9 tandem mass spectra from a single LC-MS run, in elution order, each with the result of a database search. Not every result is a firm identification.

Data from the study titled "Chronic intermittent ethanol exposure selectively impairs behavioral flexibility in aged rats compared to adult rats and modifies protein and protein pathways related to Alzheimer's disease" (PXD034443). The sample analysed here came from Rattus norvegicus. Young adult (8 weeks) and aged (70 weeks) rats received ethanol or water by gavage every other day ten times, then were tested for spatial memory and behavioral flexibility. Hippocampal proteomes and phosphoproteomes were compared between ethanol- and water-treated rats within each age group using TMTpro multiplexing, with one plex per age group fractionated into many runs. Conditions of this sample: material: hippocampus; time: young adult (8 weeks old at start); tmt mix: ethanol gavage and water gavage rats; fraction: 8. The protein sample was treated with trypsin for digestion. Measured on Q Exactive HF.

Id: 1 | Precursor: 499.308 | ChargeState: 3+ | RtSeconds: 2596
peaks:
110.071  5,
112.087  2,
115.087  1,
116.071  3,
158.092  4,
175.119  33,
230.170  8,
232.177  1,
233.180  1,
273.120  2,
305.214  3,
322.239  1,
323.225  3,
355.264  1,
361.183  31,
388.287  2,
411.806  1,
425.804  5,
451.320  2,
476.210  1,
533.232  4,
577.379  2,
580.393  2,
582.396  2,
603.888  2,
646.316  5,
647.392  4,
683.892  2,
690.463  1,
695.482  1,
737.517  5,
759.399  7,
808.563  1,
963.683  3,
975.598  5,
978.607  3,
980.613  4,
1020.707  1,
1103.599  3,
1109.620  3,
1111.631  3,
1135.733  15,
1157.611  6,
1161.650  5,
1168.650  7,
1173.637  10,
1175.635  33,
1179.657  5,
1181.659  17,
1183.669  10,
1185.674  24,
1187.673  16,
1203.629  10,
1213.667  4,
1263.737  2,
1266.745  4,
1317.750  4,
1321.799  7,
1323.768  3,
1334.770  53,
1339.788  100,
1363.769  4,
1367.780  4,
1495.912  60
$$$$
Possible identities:
* [TMTpro]-K[TMTpro]IIGDADR, probability 0.99
Ion assignments: 1495.912 -> precursor, 175.119 -> y1, 361.183 -> y3, 1135.733 -> b5, 1321.799 -> b7, 759.399 -> y7, 737.517 -> b1, 646.316 -> y6, 425.804 -> b2²⁺, 533.232 -> y5, 158.092 -> y1-NH3, 963.683 -> b3, 305.214 -> whole tag, 273.120 -> y2-NH3, 112.087 -> imm(R-NH3), 603.888 -> b6²⁺, 1020.707 -> b4, 476.210 -> y4

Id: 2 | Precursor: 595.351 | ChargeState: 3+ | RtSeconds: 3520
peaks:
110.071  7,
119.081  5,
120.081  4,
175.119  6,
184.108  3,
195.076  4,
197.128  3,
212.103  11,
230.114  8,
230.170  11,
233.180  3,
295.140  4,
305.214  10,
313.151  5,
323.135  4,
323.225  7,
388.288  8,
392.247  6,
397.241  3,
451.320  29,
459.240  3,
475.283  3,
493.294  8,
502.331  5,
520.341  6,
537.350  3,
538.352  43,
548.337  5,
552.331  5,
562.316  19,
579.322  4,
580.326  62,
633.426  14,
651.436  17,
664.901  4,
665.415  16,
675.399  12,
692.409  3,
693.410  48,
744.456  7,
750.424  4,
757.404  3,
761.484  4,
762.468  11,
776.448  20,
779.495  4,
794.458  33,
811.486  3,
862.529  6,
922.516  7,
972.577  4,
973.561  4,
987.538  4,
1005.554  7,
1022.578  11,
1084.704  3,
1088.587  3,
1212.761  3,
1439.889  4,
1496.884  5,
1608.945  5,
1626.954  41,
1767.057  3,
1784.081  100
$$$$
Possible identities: unidentified

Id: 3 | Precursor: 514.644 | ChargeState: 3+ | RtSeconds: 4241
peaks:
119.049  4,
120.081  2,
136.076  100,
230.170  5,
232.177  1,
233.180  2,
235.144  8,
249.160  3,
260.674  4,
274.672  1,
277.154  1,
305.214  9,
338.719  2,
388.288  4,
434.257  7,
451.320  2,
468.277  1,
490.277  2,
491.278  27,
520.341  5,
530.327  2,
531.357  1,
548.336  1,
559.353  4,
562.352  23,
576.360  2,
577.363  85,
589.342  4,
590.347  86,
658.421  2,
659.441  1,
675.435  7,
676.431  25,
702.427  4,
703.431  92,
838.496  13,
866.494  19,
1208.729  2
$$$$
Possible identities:
* [TMTpro]-EGVLYVGS[Dehydrated]K[TMTpro], probability 0.90
Ion assignments: 136.076 -> imm(Y), 703.431 -> b4, 590.347 -> b3, 577.363 -> y3, 491.278 -> b2, 676.431 -> y4, 562.352 -> a3, 866.494 -> b5, 838.496 -> a5, 305.214 -> whole tag, 675.435 -> a4, 434.257 -> b1, 520.341 -> y2, 260.674 -> y2²⁺, 559.353 -> y3-H2O, 249.160 -> internal LY-CO, 338.719 -> y4²⁺, 451.320 -> y1, 658.421 -> y4-H2O, 277.154 -> internal LY, 468.277 -> y6-NH3²⁺

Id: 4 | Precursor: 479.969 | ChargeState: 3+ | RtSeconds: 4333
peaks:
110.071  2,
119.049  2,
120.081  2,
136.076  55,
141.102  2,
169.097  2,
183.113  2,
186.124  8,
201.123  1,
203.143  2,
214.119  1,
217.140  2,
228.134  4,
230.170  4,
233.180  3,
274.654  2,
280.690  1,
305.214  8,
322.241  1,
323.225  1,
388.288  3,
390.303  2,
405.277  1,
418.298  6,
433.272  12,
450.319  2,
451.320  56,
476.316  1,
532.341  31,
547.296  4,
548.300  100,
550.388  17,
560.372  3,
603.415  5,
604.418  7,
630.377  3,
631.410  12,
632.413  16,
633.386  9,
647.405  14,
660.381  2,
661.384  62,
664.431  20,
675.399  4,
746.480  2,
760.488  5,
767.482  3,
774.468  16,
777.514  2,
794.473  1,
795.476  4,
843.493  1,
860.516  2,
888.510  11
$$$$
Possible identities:
* [TMTpro]-QDLLNVK[TMTpro], probability 0.99
Ion assignments: 548.300 -> b2, 661.384 -> b3, 451.320 -> y1, 664.431 -> y3, 550.388 -> y2, 774.468 -> b4, 647.405 -> y3-NH3, 433.272 -> b1, 888.510 -> b5, 633.386 -> a3, 186.124 -> internal NV-CO, 305.214 -> whole tag, 760.488 -> y4-NH3, 228.134 -> internal LN, 777.514 -> y4, 860.516 -> a5, 214.119 -> internal NV, 405.277 -> a1

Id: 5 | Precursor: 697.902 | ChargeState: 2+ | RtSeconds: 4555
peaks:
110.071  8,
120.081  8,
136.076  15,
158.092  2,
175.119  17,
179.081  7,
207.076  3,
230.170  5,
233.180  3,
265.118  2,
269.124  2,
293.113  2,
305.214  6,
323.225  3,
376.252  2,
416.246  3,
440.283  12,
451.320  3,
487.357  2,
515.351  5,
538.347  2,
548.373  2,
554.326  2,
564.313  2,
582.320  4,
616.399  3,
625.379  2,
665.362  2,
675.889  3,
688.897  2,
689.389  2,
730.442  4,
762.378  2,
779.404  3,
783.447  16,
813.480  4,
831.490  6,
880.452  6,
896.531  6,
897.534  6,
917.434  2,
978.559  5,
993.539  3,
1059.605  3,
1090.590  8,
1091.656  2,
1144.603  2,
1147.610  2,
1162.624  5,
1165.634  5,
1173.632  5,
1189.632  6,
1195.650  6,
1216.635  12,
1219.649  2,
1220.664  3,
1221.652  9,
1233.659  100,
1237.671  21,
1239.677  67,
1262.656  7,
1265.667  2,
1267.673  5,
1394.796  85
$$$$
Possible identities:
* [TMTpro]-PITNTFLER, probability 0.99
Ion assignments: 1394.796 -> precursor, 175.119 -> y1, 120.081 -> imm(F), 831.490 -> b5, 880.452 -> y7, 305.214 -> whole tag, 978.559 -> b6, 515.351 -> b2, 813.480 -> b5-H2O, 730.442 -> b4, 616.399 -> b3, 993.539 -> y8, 779.404 -> y6, 665.362 -> y5, 564.313 -> y4, 762.378 -> y6-NH3, 487.357 -> a2, 158.092 -> y1-NH3, 688.897 -> precursor-H2O²⁺, 689.389 -> precursor-NH3²⁺

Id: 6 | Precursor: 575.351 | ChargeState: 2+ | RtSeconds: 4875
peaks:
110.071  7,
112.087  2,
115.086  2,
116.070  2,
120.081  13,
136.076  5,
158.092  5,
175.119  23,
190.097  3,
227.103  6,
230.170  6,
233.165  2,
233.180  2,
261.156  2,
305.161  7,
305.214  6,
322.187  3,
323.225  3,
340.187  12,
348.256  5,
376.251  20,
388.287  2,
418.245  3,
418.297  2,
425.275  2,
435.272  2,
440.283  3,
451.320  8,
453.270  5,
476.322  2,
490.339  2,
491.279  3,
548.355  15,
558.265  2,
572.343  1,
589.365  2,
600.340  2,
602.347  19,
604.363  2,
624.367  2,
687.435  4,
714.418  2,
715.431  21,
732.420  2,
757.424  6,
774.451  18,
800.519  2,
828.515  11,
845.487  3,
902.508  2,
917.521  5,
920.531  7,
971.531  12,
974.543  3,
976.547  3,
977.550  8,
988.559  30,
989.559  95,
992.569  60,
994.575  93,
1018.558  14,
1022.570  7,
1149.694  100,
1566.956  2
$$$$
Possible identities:
* [TMTpro]-APELLFR, probability 0.99
Ion assignments: 1149.694 -> precursor, 175.119 -> y1, 715.431 -> b4, 376.251 -> b1, 602.347 -> b3, 774.451 -> y6, 548.355 -> y4, 120.081 -> imm(F), 340.187 -> internal PEL, 828.515 -> b5, 305.161 -> y2-NH3, 305.214 -> whole tag, 757.424 -> y6-NH3, 158.092 -> y1-NH3, 348.256 -> a1, 453.270 -> internal PELL, 687.435 -> a4, 322.187 -> y2, 418.245 -> y3-NH3, 112.087 -> imm(R-NH3), 600.340 -> internal PELLF, 435.272 -> y3, 800.519 -> a5

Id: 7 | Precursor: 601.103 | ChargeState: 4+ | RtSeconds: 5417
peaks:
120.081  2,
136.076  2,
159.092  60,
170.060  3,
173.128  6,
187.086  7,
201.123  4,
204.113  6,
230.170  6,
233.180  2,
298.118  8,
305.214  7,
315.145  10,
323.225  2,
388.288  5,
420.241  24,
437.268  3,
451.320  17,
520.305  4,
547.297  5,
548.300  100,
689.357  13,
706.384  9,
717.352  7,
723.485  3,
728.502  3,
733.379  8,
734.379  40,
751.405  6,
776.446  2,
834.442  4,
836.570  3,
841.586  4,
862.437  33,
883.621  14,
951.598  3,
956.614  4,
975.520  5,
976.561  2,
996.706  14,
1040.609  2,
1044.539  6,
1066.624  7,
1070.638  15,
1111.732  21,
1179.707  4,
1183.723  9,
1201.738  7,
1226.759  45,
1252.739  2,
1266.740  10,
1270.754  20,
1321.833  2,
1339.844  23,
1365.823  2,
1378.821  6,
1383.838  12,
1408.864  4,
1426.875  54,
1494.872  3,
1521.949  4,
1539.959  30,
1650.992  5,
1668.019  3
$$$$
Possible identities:
* [TMTpro]-N[Deamidated]QWQLSLDDLK[TMTpro]K[TMTpro], probability 0.99
Ion assignments: 548.300 -> b2, 159.092 -> imm(W), 1426.875 -> y7, 1226.759 -> y5, 734.379 -> b3, 862.437 -> b4, 1539.959 -> y8, 420.241 -> b1, 1339.844 -> y6, 1111.732 -> y4, 451.320 -> y1, 996.706 -> y3, 883.621 -> y2, 315.145 -> internal QW, 706.384 -> a3, 717.352 -> b3-NH3, 305.214 -> whole tag, 173.128 -> internal LS-CO, 1044.539 -> b6-H2O, 1650.992 -> y9-NH3, 975.520 -> b5, 201.123 -> internal LS, 834.442 -> a4, 1521.949 -> y8-H2O, 1408.864 -> y7-H2O, 520.305 -> a2, 1668.019 -> y9, 776.446 -> internal DDLK[TMTpro], 1321.833 -> y6-H2O

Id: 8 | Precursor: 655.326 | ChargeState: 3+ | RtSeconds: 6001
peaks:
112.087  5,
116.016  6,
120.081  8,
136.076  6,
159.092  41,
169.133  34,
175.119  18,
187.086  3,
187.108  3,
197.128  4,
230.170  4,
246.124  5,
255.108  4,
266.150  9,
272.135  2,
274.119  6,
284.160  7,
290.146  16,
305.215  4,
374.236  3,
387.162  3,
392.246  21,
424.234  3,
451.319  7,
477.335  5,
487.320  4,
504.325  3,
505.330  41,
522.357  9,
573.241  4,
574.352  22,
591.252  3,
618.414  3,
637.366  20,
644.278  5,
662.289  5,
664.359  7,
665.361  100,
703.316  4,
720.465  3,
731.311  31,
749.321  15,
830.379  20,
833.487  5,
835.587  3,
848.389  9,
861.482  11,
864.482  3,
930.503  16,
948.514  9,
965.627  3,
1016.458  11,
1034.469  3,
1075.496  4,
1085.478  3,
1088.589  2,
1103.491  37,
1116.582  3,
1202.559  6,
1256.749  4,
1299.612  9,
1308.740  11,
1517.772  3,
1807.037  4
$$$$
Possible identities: none found

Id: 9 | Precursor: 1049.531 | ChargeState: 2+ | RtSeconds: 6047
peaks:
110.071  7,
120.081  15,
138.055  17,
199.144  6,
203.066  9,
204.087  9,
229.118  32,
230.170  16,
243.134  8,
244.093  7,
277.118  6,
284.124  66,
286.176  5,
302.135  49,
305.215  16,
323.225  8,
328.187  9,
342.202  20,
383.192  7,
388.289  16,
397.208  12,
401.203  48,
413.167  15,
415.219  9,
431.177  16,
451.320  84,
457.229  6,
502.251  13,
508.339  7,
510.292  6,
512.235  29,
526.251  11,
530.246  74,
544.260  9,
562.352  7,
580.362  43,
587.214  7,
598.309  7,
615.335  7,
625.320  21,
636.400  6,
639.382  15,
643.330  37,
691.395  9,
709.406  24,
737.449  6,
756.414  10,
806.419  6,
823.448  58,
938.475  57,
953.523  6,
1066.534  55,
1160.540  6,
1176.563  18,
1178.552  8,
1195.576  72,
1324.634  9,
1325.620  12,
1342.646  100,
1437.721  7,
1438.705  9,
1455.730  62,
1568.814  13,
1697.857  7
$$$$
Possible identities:
* DSVVEILFEQDNEEK[TMTpro], probability 0.99
Ion assignments: 1342.646 -> y8, 451.320 -> y1, 530.246 -> b5, 1195.576 -> y7, 284.124 -> b3-H2O, 1455.730 -> y9, 823.448 -> y4, 938.475 -> y5, 1066.534 -> y6, 302.135 -> b3, 401.203 -> b4, 580.362 -> y2, 643.330 -> b6, 229.118 -> internal VE, 512.235 -> b5-H2O, 709.406 -> y3, 625.320 -> b6-H2O, 342.202 -> internal VEI, 305.215 -> whole tag, 120.081 -> imm(F), 1568.814 -> y10, 502.251 -> a5, 1325.620 -> y8-NH3, 756.414 -> b7, 415.219 -> internal SVVE, 691.395 -> y3-H2O, 1438.705 -> y9-NH3, 1324.634 -> y8-H2O, 328.187 -> internal VVE, 203.066 -> b2, 243.134 -> internal EI, 1178.552 -> y7-NH3, 1697.857 -> y11, 615.335 -> a6, 562.352 -> y2-H2O, 244.093 -> internal QD, 383.192 -> b4-H2O, 1437.721 -> y9-H2O, 277.118 -> internal FE, 806.419 -> y4-NH3, 199.144 -> internal VV, 286.176 -> internal SVV